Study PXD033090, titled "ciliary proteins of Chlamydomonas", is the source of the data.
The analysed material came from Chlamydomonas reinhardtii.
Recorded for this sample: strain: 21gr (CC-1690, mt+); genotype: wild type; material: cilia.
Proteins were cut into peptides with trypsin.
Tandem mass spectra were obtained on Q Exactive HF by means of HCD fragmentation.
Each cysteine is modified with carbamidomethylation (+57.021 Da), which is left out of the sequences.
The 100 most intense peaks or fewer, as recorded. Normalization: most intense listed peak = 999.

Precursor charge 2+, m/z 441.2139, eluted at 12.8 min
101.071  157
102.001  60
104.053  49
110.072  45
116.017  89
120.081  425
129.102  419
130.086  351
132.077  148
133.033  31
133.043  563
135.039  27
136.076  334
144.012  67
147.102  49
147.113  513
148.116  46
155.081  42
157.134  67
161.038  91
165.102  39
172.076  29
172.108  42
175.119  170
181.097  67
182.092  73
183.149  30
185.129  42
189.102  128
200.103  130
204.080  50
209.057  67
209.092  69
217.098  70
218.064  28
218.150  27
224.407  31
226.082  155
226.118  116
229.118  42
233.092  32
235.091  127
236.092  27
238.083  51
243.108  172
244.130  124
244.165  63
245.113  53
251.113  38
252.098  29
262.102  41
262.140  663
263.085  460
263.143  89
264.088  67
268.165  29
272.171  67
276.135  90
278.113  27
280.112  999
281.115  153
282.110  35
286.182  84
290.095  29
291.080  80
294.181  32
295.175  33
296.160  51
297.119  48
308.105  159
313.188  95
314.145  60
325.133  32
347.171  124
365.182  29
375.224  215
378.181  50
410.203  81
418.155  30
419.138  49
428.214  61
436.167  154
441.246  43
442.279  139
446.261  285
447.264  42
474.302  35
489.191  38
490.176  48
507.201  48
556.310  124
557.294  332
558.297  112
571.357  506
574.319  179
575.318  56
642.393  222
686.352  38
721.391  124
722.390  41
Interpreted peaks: y1 +K 147.113 | y2 +D 262.140 | y3 +I 375.224 | y4 +A 446.261 | y5 +Q 574.319 | y6 +F 721.391 | b2 +CF 308.105 | b3 +Q 436.167 | b4 +A 507.201 | y1-H2O 129.102 | y1-NH3 130.086 | y2-H2O 244.130 | y2-NH3 245.113 | y5-H2O 556.310 | y5-NH3 557.294 | b2-H2O 290.095 | b3-H2O 418.155 | b3-NH3 419.138 | b4-H2O 489.191 | b4-NH3 490.176 | a1 133.043 | a2 280.112 | int(AI-CO) 157.134 | int(QA-CO) 172.108 | int(AI) 185.129 | int(QA) 200.103 | int(ID) 229.118 | int(FQ) 276.135 | int(QAI) 313.188 | int(FQA) 347.171 | int(QAID) 428.214 | immonium Q 101.071 | immonium F 120.081 | y1 M+1 148.116 | y2 M+1 263.143 | a2 M+1 281.115 | y4 M+1 447.264 | y5-NH3 M+1 558.297 | y5 M+1 575.318 | y6 M+1 722.390
Suggested sequence: CFQAIDK [high]
Formula: C38H60N10O12S; Monoisotopic mass: 880.4113 Da; Precursor mass error: +2.2 ppm; Protein: PLD phosphodiesterase domain-containing protein (CHLRE_03g145127v5, A0A2K3DV97); Location: 1481-1487